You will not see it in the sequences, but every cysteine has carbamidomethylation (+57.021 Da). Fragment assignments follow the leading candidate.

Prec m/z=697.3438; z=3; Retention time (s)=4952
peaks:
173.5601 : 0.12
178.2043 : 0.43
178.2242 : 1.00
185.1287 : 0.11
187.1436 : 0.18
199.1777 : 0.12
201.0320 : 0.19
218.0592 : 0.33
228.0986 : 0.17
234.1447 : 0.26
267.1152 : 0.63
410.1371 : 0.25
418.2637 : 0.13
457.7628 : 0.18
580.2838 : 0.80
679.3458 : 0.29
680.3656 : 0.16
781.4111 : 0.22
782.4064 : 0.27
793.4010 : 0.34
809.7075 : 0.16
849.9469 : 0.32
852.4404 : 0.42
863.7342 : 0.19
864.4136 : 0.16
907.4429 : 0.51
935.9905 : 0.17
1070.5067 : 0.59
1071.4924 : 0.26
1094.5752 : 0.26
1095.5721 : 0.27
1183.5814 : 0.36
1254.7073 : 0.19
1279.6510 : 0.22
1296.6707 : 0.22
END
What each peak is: 267.1152 (a2), 410.1371 (b3), 580.2838 (y5), 679.3458 (y6), 793.4010 (y7), 907.4429 (b7), 1070.5067 (y9), 1183.5814 (b9), 1279.6510 (y11-NH3), 1296.6707 (y11)
Proposed sequence: MYDAAK(+114.04)LLYNNVSNFGR (firm, 99%)
Modified residues: a diglycine remnant of ubiquitin on K6
Formula: C92H140N26O28S
Calculated mass: 2089.0051 Da
Intensity explained: 40%
Source protein: Clathrin heavy chain 1 (CLTC, Q00610)
Organism: Homo sapiens
Measured neutral mass: 2089.010 Da
Residues the ladder does not order: M1-D3, A4-K6, S13-R17

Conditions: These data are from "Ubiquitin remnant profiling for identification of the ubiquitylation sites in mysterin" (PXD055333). The sample comes from Homo sapiens. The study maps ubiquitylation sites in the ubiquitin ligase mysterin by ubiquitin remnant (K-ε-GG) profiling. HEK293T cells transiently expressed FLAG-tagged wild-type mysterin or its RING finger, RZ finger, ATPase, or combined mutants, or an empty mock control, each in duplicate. The sample: strain: HEK293T; material: cells; genotype: mysterin RING finger and RZ finger mutant (H4014N/H4509A) overexpression; extract: K-ε-GG ubiquitin remnant peptide enrichment. The peptides come from proteins digested with trypsin. Instrument: Orbitrap Fusion Lumos; fragmentation: HCD.